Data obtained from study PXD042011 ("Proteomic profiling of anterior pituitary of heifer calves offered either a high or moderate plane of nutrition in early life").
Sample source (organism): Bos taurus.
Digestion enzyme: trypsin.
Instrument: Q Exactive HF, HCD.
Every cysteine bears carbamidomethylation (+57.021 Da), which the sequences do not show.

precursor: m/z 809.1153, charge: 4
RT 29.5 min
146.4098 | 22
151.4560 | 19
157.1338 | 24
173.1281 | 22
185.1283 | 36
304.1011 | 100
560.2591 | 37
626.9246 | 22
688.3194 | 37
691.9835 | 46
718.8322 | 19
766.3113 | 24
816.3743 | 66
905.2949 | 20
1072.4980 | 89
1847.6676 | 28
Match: LAEASHTCGRPPEDFCPHVGAQGAGAPCQR, about even, 60%
Observed mass: 3232.432 Da
Peak assignments: a2 at 157.1338, b2 at 185.1283, y4 at 560.2591, y6 at 688.3194, y8 at 816.3743, y11 at 1072.4980